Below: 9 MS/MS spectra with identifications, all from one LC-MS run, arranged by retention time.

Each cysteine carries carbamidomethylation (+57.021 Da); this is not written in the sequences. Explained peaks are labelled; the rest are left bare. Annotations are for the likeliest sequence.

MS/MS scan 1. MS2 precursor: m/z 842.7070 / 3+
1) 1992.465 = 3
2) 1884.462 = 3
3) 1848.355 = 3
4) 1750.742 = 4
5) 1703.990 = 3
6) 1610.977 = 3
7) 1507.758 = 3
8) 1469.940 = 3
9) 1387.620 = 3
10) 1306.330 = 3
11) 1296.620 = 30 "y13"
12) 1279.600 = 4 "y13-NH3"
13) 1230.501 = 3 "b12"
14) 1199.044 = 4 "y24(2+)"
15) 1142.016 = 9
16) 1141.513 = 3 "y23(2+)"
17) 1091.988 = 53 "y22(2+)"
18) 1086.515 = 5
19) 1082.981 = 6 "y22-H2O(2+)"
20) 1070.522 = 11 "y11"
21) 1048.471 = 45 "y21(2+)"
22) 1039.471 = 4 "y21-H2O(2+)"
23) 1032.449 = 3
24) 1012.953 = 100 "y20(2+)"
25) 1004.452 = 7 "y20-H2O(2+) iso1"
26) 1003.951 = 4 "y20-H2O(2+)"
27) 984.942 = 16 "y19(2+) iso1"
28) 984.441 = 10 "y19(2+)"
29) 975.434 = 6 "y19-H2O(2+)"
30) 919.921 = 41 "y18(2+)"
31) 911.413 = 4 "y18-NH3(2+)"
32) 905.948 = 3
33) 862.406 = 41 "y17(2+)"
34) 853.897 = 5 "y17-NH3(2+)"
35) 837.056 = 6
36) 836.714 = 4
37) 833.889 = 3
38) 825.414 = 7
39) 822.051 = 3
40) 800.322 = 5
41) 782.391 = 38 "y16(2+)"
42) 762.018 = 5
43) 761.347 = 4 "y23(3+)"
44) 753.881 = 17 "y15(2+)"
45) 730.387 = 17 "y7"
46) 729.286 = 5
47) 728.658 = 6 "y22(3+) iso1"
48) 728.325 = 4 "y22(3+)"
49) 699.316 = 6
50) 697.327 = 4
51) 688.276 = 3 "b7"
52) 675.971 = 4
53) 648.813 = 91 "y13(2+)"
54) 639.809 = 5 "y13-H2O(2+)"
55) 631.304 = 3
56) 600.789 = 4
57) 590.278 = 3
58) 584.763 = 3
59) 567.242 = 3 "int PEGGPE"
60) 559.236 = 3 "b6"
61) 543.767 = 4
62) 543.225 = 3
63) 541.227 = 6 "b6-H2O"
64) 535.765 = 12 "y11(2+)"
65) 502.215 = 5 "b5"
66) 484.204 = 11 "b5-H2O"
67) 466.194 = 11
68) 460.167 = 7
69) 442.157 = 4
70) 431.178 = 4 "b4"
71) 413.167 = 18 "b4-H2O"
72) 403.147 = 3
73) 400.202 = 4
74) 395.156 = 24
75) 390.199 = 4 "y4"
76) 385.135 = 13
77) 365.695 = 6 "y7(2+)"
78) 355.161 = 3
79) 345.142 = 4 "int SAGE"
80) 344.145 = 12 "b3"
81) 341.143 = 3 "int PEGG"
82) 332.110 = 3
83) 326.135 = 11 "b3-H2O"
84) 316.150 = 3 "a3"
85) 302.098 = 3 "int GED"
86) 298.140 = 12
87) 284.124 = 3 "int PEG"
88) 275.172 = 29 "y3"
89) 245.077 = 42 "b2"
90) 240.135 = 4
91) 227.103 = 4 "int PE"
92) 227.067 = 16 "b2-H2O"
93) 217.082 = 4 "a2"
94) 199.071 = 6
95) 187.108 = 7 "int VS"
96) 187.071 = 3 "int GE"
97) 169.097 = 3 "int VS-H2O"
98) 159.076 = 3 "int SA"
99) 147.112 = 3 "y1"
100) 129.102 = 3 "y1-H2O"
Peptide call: EDVSAGEDCGPLPEGGPEPRSDGAK
Certainty: 0.99
Modified residues: only the fixed ones | Molecular formula: C102H160N30O43S | Theoretical neutral mass: 2525.0976 Da | Matched intensity: 79% | Cleavages seen: 16 of 24 | Neutral mass: 2525.099 Da

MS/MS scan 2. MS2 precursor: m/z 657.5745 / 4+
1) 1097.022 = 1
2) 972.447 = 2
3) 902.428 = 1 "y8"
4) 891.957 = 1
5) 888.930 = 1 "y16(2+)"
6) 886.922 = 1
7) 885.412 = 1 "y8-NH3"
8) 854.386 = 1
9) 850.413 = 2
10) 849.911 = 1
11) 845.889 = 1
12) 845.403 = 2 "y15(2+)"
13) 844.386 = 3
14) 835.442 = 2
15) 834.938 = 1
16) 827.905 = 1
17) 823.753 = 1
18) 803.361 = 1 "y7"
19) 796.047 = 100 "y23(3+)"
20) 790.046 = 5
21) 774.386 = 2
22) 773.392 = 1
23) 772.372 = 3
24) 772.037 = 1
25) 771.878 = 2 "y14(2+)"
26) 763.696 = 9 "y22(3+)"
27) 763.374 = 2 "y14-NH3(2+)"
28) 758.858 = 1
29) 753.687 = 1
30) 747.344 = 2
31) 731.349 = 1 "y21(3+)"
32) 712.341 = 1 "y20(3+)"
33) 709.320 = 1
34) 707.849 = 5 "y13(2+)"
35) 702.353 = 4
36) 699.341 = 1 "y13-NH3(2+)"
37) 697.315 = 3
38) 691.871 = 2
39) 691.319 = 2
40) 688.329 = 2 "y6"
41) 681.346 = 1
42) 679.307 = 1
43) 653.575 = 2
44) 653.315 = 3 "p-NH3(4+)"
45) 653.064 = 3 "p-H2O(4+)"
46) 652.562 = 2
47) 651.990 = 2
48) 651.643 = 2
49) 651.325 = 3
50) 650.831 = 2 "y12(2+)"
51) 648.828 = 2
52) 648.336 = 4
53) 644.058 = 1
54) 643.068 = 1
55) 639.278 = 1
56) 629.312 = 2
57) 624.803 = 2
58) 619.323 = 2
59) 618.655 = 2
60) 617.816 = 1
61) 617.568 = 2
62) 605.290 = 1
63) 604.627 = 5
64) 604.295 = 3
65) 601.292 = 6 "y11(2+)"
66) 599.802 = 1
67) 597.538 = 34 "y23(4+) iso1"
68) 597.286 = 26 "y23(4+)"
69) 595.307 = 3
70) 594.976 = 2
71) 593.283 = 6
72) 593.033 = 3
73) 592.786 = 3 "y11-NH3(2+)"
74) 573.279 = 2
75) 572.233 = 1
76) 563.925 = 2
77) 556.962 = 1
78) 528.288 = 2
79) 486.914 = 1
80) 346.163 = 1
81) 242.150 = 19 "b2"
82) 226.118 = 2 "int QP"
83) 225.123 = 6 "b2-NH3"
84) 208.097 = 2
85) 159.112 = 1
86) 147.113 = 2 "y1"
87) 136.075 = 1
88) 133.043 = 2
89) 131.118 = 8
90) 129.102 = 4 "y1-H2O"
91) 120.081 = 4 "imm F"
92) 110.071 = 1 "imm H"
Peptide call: LQPPGPSSSSFQNVGNKVDHSSTEK
Certainty: 0.99
Modified residues: none | Molecular formula: C111H175N33O41 | Theoretical neutral mass: 2626.2623 Da | Matched intensity: 66% | Cleavages seen: 14 of 24 | Neutral mass: 2626.269 Da

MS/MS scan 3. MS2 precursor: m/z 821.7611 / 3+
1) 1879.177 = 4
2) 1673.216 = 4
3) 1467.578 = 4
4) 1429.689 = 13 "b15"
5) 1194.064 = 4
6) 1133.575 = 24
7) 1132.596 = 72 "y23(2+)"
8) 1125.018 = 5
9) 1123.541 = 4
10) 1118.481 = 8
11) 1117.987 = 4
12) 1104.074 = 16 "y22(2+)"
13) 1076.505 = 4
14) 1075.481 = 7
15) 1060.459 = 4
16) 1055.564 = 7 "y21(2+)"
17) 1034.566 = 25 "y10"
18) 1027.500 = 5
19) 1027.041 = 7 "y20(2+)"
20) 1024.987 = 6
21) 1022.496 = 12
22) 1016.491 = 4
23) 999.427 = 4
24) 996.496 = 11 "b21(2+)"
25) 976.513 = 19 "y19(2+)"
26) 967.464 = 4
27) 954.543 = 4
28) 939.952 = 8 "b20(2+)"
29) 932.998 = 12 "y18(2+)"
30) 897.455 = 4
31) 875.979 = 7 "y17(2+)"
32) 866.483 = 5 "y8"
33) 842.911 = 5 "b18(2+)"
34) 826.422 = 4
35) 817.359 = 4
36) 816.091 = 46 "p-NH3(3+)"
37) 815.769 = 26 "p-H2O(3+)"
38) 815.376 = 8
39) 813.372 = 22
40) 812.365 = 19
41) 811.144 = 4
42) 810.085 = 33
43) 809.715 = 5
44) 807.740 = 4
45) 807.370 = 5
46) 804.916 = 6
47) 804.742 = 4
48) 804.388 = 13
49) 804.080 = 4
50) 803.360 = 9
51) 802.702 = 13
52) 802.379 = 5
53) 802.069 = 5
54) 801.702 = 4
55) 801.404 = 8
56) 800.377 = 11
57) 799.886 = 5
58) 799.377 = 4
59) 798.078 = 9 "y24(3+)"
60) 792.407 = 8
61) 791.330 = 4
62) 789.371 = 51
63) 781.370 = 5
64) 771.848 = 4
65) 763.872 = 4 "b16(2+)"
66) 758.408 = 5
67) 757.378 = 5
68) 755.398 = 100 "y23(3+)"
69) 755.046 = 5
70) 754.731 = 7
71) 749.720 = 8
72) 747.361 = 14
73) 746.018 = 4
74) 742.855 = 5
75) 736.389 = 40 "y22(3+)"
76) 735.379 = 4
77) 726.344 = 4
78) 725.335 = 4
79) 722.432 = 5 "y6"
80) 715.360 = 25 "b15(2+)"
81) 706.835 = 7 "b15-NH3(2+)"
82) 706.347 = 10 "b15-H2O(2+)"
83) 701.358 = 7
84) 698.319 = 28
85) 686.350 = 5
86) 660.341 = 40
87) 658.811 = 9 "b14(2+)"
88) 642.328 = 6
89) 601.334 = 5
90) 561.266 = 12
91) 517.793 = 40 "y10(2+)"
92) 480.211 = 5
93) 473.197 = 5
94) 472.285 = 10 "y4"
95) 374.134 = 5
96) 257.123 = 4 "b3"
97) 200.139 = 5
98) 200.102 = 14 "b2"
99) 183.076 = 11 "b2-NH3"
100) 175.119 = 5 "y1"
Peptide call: AQGPGTSNSASRTTLPASGHLPISR
Certainty: 0.99
Modified residues: none | Molecular formula: C102H171N35O36 | Theoretical neutral mass: 2462.2626 Da | Matched intensity: 50% | Cleavages seen: 17 of 24 | Neutral mass: 2462.261 Da

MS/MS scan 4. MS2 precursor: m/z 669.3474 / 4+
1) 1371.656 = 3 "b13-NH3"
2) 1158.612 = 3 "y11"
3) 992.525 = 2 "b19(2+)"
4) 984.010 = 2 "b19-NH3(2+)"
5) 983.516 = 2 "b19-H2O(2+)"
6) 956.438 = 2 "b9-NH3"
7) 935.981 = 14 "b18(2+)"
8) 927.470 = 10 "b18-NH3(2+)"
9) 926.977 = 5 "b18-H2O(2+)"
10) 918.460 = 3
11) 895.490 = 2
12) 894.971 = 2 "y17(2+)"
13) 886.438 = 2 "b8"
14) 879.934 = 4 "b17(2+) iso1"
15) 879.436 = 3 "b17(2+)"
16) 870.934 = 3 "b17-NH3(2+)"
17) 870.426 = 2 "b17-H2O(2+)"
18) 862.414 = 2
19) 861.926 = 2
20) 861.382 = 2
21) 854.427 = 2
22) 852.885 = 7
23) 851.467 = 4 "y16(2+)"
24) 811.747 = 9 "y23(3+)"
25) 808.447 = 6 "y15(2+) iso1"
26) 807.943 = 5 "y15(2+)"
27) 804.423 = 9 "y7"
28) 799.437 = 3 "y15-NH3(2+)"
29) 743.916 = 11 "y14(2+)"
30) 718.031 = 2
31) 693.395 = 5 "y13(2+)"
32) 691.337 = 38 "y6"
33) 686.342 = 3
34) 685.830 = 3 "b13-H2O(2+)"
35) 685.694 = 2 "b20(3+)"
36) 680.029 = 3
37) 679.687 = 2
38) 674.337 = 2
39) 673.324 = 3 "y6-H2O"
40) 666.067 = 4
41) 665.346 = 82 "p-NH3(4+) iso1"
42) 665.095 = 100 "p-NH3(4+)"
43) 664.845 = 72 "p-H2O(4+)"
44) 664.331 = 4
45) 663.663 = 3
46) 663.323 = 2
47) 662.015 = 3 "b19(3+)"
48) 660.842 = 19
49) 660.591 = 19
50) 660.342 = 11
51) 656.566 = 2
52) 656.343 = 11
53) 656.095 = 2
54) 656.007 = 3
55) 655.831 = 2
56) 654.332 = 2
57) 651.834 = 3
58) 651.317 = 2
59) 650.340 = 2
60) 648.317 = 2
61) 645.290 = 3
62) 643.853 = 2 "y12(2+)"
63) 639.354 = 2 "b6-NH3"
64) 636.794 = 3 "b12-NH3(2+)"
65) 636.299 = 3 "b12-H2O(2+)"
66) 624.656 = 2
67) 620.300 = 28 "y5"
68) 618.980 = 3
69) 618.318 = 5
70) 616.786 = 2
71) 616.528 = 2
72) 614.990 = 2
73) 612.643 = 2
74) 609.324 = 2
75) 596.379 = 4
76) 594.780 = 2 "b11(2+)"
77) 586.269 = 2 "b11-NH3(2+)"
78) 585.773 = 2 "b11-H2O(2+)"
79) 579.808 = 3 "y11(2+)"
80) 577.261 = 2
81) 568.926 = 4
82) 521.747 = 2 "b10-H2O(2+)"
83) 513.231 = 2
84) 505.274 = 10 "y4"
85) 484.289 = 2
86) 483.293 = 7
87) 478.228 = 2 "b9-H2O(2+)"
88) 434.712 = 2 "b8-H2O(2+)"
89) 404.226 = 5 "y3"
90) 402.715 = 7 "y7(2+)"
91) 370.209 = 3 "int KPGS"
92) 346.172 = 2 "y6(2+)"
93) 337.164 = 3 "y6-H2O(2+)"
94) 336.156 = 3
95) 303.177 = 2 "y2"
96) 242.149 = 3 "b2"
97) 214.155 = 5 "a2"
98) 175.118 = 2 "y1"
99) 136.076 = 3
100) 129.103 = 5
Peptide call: QISKAQDDSSQTVKPGSILADTTQR
Certainty: 0.99
Modified residues: none | Molecular formula: C110H188N34O43 | Theoretical neutral mass: 2673.3570 Da | Matched intensity: 74% | Cleavages seen: 16 of 24 | Neutral mass: 2673.360 Da

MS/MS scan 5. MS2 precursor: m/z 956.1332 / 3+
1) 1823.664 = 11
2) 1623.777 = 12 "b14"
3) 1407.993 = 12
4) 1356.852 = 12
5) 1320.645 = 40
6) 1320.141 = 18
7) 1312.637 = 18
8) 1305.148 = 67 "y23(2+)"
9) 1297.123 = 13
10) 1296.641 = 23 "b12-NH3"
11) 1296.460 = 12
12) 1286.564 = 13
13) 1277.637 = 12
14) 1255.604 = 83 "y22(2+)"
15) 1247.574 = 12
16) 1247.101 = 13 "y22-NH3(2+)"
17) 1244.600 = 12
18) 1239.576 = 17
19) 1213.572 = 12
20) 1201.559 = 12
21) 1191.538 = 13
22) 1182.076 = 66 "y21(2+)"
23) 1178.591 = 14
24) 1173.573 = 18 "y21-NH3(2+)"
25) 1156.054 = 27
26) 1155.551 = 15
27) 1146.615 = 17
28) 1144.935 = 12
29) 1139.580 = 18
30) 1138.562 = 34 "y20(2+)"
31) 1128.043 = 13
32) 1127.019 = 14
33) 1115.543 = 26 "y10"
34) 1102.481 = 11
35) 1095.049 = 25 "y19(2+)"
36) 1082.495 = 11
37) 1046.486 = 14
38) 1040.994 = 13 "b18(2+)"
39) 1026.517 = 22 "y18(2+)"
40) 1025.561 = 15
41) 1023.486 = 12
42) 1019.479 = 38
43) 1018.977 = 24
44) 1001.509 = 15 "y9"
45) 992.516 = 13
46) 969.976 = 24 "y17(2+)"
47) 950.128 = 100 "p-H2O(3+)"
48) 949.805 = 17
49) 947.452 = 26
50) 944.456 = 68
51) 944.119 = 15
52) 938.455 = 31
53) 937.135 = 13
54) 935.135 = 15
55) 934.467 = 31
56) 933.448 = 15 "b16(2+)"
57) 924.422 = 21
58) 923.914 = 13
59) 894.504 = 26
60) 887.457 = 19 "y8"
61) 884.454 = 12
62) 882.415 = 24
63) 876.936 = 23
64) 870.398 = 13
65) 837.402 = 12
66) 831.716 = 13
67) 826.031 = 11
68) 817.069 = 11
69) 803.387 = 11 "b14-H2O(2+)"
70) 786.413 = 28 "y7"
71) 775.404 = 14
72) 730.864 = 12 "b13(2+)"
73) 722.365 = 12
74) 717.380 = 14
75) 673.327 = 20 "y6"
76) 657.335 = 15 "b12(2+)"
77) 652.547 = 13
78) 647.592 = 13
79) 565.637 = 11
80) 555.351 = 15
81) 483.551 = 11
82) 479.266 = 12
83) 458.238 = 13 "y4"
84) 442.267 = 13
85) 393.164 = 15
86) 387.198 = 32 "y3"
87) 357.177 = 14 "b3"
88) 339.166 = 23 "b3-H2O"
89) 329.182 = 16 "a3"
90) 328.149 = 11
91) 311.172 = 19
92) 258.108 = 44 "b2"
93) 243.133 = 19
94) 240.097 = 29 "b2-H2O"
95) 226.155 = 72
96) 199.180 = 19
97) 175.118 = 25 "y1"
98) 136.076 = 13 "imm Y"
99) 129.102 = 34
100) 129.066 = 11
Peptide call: EQVFSSHIRATGFYQNNTLNTAPDR
Certainty: 0.99
Modified residues: none | Molecular formula: C124H188N38O41 | Theoretical neutral mass: 2865.3794 Da | Matched intensity: 41% | Cleavages seen: 18 of 24 | Neutral mass: 2865.378 Da

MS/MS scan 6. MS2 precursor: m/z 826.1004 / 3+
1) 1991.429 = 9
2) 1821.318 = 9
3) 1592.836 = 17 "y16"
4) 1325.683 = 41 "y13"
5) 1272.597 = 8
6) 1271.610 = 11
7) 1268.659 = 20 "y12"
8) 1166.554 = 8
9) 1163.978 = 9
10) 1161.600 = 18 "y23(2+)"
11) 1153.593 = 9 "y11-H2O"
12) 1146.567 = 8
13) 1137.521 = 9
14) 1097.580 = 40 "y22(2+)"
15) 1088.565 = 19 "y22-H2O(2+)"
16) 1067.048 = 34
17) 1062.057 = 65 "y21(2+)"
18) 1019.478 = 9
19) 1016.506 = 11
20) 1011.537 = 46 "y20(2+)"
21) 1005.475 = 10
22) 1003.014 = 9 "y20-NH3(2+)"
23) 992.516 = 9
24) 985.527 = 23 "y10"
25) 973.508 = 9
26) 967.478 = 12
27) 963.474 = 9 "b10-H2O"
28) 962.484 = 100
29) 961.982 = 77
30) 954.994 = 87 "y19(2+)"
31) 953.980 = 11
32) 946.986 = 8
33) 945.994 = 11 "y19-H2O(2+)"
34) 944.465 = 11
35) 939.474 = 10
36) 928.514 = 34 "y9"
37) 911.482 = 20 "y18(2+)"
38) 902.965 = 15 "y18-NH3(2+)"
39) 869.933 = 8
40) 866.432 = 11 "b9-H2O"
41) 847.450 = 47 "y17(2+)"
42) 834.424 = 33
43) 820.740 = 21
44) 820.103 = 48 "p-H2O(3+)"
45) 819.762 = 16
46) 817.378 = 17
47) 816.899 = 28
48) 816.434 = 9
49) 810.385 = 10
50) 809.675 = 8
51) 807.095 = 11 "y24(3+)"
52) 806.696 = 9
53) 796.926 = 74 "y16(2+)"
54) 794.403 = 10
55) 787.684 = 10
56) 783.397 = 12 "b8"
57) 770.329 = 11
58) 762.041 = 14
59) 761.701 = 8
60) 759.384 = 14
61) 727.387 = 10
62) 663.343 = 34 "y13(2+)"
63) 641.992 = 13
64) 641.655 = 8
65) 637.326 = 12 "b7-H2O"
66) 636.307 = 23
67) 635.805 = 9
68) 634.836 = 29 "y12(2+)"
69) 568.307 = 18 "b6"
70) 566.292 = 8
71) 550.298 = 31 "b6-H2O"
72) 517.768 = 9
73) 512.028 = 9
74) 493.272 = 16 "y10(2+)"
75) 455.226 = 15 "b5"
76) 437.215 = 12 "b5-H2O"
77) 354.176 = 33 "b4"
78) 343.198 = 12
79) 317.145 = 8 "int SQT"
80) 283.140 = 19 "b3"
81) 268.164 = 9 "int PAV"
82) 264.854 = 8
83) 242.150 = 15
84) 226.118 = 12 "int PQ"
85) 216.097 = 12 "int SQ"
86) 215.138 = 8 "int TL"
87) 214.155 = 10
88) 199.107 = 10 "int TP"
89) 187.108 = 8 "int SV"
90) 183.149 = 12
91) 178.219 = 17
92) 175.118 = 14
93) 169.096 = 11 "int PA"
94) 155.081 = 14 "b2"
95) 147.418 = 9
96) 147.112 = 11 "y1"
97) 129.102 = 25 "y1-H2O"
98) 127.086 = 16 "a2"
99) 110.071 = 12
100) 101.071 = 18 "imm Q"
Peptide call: GPQATLSQTPAVGPWGPPGKESSVK
Certainty: 0.99
Modified residues: none | Molecular formula: C110H174N30O35 | Theoretical neutral mass: 2475.2758 Da | Matched intensity: 57% | Cleavages seen: 14 of 24 | Neutral mass: 2475.279 Da

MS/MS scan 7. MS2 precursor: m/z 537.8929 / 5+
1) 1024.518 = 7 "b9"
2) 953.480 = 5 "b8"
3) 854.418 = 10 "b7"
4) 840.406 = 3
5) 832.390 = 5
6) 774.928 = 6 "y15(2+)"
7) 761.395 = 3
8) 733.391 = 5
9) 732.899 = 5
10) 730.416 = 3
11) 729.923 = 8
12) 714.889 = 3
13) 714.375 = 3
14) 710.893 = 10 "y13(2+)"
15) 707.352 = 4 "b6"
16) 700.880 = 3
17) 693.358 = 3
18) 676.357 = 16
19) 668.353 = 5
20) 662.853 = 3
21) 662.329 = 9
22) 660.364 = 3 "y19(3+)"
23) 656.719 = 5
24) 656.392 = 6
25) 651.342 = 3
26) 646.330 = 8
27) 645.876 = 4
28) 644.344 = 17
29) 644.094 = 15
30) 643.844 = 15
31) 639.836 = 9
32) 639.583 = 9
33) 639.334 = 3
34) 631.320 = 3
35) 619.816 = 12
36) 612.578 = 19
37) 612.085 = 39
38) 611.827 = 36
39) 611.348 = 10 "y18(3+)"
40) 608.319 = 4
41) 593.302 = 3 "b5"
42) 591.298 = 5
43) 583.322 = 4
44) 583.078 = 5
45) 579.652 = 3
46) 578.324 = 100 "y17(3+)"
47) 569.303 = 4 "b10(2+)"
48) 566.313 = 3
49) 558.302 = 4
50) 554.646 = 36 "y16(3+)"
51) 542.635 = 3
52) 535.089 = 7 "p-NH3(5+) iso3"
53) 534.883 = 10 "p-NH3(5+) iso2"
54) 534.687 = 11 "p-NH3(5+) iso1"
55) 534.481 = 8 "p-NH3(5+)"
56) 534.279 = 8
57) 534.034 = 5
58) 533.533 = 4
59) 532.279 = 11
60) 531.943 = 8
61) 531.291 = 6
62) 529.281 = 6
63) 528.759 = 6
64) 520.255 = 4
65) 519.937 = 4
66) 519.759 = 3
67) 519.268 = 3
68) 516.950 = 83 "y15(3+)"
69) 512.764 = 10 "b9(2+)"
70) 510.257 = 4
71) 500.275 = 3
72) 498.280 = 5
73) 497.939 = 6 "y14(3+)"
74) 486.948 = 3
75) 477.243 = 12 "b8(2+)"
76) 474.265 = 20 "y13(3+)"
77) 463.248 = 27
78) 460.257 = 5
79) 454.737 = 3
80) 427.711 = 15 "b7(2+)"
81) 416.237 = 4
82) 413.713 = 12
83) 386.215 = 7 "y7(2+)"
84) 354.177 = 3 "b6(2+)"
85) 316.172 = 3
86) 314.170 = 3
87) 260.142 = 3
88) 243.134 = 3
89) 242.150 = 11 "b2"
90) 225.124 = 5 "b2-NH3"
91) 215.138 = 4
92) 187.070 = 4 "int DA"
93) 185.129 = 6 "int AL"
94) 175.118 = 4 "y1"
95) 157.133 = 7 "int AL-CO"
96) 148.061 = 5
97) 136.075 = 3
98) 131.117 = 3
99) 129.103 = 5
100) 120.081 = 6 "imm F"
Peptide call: LQDVHNFVALGAPLAPRDAGSQRPR
Certainty: 0.90
Modified residues: none | Molecular formula: C117H189N39O34 | Theoretical neutral mass: 2684.4259 Da | Matched intensity: 47% | Cleavages seen: 11 of 24 | Neutral mass: 2684.428 Da

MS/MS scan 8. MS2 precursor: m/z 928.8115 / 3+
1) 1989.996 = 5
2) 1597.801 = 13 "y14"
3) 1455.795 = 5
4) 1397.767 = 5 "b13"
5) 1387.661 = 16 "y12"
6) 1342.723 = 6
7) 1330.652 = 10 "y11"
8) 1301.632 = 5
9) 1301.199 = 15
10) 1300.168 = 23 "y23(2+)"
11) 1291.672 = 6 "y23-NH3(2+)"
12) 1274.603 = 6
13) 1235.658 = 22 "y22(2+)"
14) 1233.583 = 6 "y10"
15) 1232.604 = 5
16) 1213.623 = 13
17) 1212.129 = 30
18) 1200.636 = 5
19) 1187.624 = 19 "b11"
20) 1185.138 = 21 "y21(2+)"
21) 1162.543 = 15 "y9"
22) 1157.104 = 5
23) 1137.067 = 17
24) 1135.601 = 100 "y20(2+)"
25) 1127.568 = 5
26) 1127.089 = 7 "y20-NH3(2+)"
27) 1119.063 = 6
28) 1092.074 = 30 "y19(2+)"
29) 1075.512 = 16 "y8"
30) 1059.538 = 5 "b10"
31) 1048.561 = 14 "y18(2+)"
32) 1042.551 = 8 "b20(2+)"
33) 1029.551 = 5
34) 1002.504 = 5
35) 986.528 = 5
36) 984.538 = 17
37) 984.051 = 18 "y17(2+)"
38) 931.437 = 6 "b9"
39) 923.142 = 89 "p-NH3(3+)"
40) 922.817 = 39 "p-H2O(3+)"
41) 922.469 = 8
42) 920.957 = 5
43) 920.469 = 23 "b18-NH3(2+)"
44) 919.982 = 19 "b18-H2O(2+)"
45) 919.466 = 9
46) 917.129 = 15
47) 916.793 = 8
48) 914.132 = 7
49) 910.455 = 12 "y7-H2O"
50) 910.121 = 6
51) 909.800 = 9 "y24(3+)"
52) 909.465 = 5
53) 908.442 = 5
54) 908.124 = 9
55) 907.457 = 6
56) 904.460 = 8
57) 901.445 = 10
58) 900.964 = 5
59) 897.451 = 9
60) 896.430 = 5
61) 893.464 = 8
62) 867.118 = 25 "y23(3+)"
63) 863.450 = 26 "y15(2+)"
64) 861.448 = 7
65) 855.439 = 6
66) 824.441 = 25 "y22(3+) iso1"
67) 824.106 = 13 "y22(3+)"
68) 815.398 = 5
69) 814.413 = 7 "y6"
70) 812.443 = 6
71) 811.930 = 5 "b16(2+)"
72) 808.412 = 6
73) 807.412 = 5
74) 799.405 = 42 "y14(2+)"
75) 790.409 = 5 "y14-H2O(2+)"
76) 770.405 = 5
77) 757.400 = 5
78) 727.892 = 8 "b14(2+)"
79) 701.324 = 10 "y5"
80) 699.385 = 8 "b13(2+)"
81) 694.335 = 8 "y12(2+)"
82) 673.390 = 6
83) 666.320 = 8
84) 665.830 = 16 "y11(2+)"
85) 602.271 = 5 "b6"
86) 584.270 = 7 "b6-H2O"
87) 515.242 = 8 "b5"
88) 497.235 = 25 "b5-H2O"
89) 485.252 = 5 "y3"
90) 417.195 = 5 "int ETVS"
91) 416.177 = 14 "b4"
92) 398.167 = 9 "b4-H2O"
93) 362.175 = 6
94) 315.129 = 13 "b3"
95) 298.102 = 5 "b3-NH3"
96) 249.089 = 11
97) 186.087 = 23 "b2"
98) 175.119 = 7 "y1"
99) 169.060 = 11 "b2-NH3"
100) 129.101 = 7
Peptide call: GQETVSSELKKPLGPASFNLSEYFR
Certainty: 0.99
Modified residues: none | Molecular formula: C125H194N32O40 | Theoretical neutral mass: 2783.4130 Da | Matched intensity: 71% | Cleavages seen: 20 of 24 | Neutral mass: 2783.413 Da

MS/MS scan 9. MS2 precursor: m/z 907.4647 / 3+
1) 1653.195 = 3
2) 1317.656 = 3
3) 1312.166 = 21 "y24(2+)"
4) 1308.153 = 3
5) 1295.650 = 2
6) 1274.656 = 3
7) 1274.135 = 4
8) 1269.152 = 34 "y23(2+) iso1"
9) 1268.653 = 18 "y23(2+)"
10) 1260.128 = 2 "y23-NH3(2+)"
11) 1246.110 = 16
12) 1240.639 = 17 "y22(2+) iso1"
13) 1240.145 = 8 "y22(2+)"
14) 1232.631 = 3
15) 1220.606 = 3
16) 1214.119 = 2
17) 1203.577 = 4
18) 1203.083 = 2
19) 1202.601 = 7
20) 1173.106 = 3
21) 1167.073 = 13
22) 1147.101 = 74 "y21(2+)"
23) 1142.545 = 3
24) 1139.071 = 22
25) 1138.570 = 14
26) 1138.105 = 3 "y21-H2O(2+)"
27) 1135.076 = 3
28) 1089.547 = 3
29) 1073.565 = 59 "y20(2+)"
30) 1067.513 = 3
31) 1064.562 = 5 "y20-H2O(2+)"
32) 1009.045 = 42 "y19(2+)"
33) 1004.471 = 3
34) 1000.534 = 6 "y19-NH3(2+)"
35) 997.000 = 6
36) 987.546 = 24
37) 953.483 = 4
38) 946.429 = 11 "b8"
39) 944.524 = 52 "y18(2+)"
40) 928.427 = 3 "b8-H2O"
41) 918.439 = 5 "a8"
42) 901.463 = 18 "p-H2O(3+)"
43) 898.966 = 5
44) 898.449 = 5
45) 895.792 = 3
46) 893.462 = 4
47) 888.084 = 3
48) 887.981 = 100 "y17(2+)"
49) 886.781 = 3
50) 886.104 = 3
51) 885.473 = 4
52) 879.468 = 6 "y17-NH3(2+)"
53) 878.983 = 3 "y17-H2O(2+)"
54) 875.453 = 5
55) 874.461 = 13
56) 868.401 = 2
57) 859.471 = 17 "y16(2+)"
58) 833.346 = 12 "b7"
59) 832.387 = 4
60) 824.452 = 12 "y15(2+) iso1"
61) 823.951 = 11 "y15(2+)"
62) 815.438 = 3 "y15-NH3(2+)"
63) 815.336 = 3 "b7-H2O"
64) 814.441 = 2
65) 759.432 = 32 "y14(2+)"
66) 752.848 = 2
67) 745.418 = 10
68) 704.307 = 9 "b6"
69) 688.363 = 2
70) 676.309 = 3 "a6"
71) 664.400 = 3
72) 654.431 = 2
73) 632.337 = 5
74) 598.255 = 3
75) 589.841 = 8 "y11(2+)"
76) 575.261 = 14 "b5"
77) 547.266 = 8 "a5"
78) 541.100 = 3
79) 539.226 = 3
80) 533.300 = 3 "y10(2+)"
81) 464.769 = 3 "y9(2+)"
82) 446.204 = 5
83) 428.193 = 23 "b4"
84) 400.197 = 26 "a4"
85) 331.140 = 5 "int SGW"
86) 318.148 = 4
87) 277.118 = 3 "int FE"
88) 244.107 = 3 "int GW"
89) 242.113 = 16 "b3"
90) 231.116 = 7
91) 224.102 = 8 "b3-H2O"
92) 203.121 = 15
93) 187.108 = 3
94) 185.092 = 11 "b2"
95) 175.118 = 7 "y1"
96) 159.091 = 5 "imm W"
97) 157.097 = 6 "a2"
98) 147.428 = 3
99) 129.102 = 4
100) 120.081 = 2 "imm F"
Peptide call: PSGWFEELGAEPLEIHGTLATGPRR
Certainty: 0.99
Modified residues: none | Molecular formula: C122H186N34O37 | Theoretical neutral mass: 2719.3718 Da | Matched intensity: 72% | Cleavages seen: 15 of 24 | Neutral mass: 2719.372 Da

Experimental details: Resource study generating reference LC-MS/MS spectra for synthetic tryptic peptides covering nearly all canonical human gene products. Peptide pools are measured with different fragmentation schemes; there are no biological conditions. Experimental condition: run type: standard. The technique used to fragment the peptides was HCD. The sample consists of synthetic peptides.